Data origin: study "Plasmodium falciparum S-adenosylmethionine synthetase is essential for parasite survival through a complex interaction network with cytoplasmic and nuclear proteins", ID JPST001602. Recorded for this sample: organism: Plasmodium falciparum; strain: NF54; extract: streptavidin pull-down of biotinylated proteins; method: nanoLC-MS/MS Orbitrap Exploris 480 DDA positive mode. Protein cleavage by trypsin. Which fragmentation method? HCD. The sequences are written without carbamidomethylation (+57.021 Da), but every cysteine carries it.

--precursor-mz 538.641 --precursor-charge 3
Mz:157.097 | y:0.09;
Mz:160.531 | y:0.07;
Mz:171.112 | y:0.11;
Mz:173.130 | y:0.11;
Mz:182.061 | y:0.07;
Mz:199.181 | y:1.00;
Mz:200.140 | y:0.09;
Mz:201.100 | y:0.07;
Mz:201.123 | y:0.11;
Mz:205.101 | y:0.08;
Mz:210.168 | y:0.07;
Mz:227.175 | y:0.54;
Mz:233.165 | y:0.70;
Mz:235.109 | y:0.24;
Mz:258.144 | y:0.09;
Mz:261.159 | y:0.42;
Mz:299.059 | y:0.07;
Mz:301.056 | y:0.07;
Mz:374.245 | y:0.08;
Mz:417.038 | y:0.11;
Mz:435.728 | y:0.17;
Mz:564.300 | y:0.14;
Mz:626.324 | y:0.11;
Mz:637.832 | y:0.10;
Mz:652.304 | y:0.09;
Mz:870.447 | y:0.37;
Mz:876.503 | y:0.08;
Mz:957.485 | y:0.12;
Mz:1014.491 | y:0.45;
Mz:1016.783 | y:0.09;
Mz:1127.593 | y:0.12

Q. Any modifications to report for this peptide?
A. No, there is none to report.

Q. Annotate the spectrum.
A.
- 626.32: y5
- 870.45: y7
- 435.73: y7^2
- 957.49: y8
- 1014.49: y9
- 1127.59: y10
- 564.30: y10^2
- 637.83: y11^2
- 227.18: b2
- 258.14: y2-H2O
- 199.18: a2
- 171.11: int. IG
- 233.17: int. LF-CO
- 261.16: int. LF
- 374.25: int. ILF

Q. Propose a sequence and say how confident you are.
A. IILFIGSPFHVNEK
ID confidence: 99%

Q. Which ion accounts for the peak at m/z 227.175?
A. Assignment for m/z 227.175: b2, i.e. the first 2 residues (II), charge 1+.

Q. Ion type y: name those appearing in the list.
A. y5, y7, y8, y9, y10 and y11.

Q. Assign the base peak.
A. mz=199.181; ion=a2; description=the first 2 residues (II), charge 1+, minus CO